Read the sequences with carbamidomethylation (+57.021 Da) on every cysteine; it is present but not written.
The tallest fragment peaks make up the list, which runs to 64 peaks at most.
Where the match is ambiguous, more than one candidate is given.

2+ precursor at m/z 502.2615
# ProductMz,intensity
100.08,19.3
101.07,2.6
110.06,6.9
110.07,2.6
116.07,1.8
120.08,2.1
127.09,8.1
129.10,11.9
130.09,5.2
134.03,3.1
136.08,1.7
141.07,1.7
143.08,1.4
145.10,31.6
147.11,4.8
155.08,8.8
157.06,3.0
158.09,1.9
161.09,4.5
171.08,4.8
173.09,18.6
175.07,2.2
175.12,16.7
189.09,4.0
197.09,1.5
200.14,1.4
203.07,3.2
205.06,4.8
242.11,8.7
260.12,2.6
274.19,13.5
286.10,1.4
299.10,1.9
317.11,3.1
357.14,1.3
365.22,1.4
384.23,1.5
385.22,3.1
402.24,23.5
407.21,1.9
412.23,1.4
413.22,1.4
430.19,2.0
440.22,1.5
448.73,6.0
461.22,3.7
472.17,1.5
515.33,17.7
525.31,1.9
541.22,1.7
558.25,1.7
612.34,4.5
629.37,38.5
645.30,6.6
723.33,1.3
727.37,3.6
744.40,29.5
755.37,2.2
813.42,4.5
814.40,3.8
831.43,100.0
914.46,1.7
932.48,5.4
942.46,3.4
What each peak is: y1 175.12; y2 274.19; y3 402.24; y4 515.33; y5 629.37; y6 744.40; y7 831.43; y8 932.48; b2 173.09; b3 260.12; y1-NH3 158.09; y3-H2O 384.23; y3-NH3 385.22; y5-NH3 612.34; y6-NH3 727.37; y7-H2O 813.42; y7-NH3 814.40; y7-H2O(2+) 407.21; y8-H2O 914.46; b2-H2O 155.08; b3-H2O 242.11; b4-H2O 357.14; b5-NH3 472.17; a2 145.10; int TS-CO 161.09; int TS-H2O 171.08; int SD-CO 175.07; int TS 189.09; int SD 203.07; int SDN-H2O 299.10; int SDN 317.11; int SDNL 430.19; Imm-Q 101.07
Proposed peptide: ATSDNLQVR
Estimated confidence: very strong, 99%
Elemental formula: C40H70N14O16
Monoisotopic mass: 1002.5094 Da
Backbone bonds with an ion: 8 of 8
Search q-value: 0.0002
Protein: Sodium channel protein type 5 subunit alpha (SCN5A, Q14524)
Protein positions: 1983-1991
Species: Homo sapiens
Measured neutral mass: 1002.508 Da
Order not fixed by the main ion series: none

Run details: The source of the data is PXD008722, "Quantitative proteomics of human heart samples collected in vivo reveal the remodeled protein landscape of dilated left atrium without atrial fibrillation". The sample under study is from Homo sapiens. Conditions of this sample: material: right atrium biopsy; clinical group: mitral valve regurgitation; fraction: 12. The peptides result from digestion with trypsin. Mass spectrometer Q Exactive, fragmentation HCD.